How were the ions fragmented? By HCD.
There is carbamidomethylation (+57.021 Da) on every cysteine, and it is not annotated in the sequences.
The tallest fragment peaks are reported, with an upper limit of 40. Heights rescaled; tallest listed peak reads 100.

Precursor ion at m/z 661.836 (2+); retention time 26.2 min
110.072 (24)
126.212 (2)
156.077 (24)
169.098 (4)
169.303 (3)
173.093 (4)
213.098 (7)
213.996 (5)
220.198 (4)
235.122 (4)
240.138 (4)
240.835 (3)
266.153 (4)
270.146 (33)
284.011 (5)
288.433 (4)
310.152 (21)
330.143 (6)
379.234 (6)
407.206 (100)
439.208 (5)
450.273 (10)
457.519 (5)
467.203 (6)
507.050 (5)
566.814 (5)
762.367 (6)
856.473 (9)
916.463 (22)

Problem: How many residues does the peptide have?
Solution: 13 residues.

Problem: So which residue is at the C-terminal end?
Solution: Histidine, H.

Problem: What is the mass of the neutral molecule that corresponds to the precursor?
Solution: Evaluating 2 × (m/z − 1.00728) gives 1321.657 Da.

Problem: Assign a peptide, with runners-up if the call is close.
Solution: NSQHPPALAPPGH [very strong]

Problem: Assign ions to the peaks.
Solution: [(407.206, "y4+"), (156.077, "y1+"), (110.072, "immonium H"), (916.463, "b9+"), (310.152, "y3+"), (450.273, "internal PPALA"), (856.473, "y9+"), (213.098, "y2+"), (467.203, "b4+"), (330.143, "b3+"), (379.234, "internal PPAL"), (439.208, "a4+"), (169.098, "internal PA"), (266.153, "internal PPA")]

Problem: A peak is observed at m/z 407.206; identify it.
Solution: At m/z 407.206 the ion is y4+, which denotes the last 4 residues (PPGH), charge 1+.

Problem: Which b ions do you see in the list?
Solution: b3, b4 and b9.

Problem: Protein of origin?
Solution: Zinc transporter ZIP5 (SLC39A5, Q6ZMH5), residues 358 to 370.